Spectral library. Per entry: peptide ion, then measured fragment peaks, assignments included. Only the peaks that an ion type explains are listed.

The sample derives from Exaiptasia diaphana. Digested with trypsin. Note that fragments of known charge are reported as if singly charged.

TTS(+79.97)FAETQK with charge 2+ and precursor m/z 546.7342
[101.071 3.6] [Q immonium];
[120.081 3.0] [F immonium];
[129.102 17.3] [y1-H2O];
[130.086 16.2] [y1-NH3];
[147.113 13.6] [y1];
[175.108 32.5] [a2];
[185.092 8.8] [b2-H2O];
[203.102 23.3] [b2];
[258.145 2.5] [y2-NH3];
[275.172 4.1] [y2];
[376.219 19.0] [y3];
[447.223 5.2] [y8-H3PO4^2+];
[505.262 16.2] [y4];
[537.726 3.1] [precursor-H2O^2+];
[576.300 32.3] [y5];
[723.365 25.0] [y6];
[792.389 100.0] [y7-H3PO4];
[890.366 32.3] [y7]
Confidence in the match: 99%

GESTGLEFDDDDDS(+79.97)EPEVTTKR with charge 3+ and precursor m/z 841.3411
[159.077 27.6] [a2];
[187.071 44.4] [b2];
[274.103 12.4] [b3];
[357.140 19.6] [b4-H2O];
[505.310 27.2] [y4];
[604.378 11.1] [y5];
[830.474 93.7] [y7];
[1028.538 11.9] [y9-H3PO4];
[1143.565 20.3] [y10-H3PO4];
[1258.592 14.3] [y11-H3PO4];
[1373.620 13.1] [y12-H3PO4];
[1488.644 16.6] [y13-H3PO4];
[1586.625 19.9] [y13];
[1603.673 30.0] [y14-H3PO4];
[1701.650 27.5] [y14];
[1750.741 93.3] [y15-H3PO4];
[1848.719 79.4] [y15];
[1879.784 94.9] [y16-H3PO4];
[1959.751 51.7] [y16-H2O];
[1977.761 64.6] [y16];
[1992.869 37.6] [y17-H3PO4];
[2049.890 100.0] [y18-H3PO4];
[2090.844 30.2] [y17];
[2147.867 76.7] [y18];
[2237.971 52.0] [y20-H3PO4];
[2248.912 24.8] [y19];
[2317.935 10.7] [y20-H2O];
[2335.946 36.1] [y20]
Confidence in the match: 99%

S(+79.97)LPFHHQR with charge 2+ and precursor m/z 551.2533
[110.072 47.0] [H immonium];
[175.120 17.4] [y1];
[289.151 15.5] [y4^2+];
[303.179 20.8] [y2];
[362.687 9.2] [y5^2+];
[440.237 43.7] [y3];
[502.266 61.2] [precursor-H3PO4^2+];
[577.297 73.5] [y4];
[724.367 39.5] [y5];
[821.419 100.0] [y6]
Confidence in the match: 99%

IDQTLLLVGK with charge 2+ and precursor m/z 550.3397
[101.071 14.0] [Q immonium];
[129.102 15.8] [y1-H2O];
[201.124 21.9] [a2];
[204.134 24.5] [y2];
[229.118 43.0] [b2];
[303.203 40.8] [y3];
[427.279 22.2] [y8-H2O^2+];
[440.217 12.6] [b4-H2O];
[529.369 19.3] [y5];
[743.503 70.9] [y7];
[871.560 46.7] [y8];
[986.591 100.0] [y9]
Confidence in the match: 99%